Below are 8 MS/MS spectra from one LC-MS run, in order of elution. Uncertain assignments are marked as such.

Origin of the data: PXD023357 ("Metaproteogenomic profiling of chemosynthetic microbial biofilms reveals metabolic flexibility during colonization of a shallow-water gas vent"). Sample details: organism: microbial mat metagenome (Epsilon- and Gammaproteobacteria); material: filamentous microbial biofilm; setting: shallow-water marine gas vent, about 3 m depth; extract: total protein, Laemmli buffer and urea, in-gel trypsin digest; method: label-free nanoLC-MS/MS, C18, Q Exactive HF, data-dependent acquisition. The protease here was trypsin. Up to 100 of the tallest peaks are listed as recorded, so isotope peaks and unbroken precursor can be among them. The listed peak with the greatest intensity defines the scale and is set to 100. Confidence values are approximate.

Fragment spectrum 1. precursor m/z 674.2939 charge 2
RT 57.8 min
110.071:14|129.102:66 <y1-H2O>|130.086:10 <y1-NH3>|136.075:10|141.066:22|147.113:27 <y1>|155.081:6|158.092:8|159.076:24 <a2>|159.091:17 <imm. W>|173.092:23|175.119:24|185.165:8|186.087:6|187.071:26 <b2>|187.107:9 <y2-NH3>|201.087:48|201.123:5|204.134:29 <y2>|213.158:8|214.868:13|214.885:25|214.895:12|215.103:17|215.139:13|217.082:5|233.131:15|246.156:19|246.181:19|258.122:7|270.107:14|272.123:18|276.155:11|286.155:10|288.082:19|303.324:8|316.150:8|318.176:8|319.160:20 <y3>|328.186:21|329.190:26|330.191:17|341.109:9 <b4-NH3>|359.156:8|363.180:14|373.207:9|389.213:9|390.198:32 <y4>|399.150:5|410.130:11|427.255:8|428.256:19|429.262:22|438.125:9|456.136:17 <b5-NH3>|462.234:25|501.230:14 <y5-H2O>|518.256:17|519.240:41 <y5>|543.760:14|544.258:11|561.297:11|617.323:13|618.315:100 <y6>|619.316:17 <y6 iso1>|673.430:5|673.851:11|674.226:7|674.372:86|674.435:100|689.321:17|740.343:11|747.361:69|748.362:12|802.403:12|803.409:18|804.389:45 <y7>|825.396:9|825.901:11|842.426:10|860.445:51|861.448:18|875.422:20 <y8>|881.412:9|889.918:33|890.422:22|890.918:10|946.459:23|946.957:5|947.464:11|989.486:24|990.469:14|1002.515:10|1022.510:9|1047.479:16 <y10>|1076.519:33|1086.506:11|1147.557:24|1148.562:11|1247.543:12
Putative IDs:
* ADNGDAWVEAN[Deamidated]GK (0.95)

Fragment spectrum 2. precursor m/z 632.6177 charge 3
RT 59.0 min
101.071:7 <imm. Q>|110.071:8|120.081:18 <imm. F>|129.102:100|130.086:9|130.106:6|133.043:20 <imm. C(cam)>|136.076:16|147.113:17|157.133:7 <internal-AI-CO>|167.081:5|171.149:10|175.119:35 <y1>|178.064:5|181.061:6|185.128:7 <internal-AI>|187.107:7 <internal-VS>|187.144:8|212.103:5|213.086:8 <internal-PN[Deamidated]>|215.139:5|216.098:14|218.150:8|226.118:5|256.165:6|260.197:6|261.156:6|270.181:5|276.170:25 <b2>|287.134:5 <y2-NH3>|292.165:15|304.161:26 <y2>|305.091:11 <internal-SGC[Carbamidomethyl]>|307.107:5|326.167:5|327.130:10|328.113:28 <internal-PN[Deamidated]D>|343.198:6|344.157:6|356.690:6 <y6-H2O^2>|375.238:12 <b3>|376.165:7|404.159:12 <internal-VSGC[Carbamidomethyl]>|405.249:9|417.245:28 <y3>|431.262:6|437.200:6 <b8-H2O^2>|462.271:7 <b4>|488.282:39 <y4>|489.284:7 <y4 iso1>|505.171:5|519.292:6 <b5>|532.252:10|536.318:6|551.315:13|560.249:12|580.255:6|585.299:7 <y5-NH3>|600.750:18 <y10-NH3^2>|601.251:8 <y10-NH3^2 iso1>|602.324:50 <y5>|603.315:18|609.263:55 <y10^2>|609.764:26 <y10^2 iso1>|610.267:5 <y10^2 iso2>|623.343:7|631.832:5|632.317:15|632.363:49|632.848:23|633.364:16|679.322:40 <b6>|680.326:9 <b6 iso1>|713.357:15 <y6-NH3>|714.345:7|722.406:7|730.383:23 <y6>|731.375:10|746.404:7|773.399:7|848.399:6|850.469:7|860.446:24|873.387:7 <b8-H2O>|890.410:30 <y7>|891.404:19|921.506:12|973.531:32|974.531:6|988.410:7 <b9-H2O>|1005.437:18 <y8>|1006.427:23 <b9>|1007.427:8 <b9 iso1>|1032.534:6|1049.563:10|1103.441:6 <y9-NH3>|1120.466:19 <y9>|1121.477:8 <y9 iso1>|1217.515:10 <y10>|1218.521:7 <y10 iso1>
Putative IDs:
* FKVSGC[Carbamidomethyl]PN[Deamidated]DC[Carbamidomethyl]QNAIER (0.95)

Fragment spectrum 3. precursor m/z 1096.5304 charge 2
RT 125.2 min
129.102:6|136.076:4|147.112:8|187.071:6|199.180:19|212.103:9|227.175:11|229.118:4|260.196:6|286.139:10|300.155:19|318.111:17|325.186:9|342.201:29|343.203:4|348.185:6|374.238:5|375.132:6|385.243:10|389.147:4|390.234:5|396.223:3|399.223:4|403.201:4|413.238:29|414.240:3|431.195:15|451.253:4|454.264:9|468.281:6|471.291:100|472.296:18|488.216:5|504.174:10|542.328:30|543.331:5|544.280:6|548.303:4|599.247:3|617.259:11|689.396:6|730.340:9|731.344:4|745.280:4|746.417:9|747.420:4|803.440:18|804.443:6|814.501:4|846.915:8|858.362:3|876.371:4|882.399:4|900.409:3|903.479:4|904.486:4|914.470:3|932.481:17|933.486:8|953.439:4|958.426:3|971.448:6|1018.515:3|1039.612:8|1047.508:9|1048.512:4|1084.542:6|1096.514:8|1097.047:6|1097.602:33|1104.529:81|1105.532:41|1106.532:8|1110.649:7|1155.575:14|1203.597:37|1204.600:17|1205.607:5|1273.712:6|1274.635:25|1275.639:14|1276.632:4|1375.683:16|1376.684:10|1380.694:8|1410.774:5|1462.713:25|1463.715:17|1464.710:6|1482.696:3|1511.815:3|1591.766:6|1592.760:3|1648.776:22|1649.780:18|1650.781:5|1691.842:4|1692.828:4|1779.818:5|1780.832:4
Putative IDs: no reliable match

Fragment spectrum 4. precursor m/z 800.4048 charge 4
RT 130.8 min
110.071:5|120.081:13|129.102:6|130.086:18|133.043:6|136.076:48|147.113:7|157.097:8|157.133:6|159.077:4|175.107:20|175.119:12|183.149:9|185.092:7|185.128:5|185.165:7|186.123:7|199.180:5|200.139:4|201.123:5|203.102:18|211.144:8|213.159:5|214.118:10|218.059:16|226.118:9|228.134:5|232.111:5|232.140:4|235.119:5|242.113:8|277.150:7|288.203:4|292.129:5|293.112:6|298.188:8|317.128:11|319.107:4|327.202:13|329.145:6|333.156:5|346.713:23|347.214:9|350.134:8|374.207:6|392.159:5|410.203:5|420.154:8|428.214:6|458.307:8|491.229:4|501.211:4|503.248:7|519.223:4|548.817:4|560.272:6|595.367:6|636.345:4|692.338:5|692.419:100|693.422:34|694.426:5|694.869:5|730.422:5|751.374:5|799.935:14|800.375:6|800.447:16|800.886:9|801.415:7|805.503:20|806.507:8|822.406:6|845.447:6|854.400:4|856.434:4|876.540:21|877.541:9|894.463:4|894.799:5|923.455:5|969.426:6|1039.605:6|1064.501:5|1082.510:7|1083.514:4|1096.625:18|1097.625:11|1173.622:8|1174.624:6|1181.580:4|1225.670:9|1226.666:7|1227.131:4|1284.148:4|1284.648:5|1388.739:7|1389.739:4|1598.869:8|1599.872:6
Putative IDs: no peptide assigned

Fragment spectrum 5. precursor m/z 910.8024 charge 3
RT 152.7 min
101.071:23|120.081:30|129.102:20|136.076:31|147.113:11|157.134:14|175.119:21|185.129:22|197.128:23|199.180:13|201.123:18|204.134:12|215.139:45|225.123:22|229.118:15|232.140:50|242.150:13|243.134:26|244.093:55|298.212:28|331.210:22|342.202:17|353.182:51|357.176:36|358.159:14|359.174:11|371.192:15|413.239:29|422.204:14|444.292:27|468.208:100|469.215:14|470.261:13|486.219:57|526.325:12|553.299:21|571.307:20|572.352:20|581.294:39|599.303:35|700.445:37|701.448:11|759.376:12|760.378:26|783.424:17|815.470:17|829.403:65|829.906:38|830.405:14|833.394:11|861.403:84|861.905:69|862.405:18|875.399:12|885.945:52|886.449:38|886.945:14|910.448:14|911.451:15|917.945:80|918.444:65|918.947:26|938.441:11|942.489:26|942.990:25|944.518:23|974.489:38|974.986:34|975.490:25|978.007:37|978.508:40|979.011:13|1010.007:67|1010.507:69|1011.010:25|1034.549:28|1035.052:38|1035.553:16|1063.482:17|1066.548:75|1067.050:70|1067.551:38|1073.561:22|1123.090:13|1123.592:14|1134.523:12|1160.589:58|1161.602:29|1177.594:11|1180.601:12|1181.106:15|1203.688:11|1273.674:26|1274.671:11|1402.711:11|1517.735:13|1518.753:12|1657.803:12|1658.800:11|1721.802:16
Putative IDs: none found

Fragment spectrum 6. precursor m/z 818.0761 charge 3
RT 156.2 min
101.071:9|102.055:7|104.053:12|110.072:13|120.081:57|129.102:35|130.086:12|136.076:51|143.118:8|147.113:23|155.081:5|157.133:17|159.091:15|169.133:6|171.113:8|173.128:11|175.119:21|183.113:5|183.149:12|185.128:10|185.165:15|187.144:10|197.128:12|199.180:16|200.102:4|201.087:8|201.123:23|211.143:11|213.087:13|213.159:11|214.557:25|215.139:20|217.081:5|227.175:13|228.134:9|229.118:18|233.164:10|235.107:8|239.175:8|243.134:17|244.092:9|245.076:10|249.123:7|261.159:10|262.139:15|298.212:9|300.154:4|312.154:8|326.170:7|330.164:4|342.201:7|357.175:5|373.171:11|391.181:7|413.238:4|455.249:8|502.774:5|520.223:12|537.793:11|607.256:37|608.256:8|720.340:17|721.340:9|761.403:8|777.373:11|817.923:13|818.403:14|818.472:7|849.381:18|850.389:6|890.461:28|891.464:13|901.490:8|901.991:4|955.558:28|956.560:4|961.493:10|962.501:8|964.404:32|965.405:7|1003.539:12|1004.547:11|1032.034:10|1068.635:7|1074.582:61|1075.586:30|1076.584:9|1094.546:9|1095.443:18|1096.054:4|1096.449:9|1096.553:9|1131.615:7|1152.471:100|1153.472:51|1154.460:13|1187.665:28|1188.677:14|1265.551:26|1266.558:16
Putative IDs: no peptide assigned

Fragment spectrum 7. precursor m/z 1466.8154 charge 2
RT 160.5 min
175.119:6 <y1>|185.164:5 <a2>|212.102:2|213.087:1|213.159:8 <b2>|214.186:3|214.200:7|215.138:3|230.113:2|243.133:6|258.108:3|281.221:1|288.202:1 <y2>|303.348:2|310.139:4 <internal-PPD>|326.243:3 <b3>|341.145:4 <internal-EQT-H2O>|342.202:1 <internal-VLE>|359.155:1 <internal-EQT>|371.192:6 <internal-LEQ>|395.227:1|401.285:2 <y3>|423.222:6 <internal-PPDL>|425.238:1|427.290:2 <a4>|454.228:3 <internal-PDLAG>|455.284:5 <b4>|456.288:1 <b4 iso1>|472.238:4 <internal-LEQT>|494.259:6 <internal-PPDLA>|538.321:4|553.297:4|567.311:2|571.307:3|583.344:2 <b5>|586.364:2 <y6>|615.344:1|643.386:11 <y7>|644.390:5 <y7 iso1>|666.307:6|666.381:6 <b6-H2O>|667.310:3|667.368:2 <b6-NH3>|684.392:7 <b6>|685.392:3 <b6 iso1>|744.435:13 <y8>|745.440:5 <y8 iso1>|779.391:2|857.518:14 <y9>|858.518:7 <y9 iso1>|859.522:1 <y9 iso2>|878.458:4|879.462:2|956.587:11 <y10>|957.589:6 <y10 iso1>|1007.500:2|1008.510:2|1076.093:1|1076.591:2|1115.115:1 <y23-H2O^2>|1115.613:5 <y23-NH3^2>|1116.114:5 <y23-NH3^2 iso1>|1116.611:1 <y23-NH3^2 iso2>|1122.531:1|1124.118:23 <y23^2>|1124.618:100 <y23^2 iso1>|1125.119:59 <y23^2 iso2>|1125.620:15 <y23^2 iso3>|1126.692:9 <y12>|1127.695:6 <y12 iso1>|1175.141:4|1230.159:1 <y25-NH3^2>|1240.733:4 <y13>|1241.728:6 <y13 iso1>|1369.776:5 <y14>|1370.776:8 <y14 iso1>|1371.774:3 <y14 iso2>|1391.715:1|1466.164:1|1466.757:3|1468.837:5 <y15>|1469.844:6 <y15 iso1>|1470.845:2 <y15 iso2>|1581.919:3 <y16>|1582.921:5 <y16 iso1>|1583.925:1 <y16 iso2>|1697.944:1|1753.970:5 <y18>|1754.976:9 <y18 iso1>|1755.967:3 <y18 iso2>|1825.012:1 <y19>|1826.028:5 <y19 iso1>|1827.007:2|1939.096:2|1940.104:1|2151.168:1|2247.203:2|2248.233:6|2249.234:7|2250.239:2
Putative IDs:
* LVLEQTPPDLAGDIVENGIVLTGGGALIR via the M+2 peak (0.70)
* LVLEQTPPDLAGDIVEN[Deamidated]GIVLTGGGALIR via the M+1 peak (0.25)
The extra dalton could be deamidation or an isotope peak.

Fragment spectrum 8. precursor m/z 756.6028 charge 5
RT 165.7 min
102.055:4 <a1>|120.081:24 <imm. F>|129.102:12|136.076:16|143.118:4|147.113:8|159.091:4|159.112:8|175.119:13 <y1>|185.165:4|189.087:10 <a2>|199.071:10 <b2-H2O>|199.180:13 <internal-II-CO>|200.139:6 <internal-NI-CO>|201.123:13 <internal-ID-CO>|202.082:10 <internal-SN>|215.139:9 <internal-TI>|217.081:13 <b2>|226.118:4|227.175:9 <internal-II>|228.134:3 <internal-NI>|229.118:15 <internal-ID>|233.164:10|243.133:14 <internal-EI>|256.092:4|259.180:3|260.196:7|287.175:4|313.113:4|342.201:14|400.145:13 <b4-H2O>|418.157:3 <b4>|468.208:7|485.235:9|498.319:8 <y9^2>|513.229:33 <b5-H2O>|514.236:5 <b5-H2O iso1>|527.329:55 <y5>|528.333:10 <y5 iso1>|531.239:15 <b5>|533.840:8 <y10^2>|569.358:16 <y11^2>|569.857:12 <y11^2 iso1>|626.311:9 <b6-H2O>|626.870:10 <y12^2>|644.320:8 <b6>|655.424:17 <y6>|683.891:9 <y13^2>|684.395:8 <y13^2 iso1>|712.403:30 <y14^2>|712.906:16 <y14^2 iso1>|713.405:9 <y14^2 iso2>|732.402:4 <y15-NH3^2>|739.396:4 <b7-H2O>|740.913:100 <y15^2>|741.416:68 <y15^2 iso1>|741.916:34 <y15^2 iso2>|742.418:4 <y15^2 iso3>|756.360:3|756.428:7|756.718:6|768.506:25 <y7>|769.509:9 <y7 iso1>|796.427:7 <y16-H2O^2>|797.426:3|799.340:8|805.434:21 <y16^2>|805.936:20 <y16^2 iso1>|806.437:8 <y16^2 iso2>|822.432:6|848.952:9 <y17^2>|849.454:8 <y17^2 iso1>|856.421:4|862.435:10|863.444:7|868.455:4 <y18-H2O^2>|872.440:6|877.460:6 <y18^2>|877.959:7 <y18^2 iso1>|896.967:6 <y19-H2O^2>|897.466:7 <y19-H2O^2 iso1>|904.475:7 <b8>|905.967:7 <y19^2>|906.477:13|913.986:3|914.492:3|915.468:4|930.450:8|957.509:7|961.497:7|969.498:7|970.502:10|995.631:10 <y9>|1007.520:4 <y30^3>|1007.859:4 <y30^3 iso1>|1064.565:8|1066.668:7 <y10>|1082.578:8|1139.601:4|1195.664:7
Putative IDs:
* ESSNIILFIDEIHTIIGAGGSEGGNDAANILKPALAR via the M+2 peak (0.99)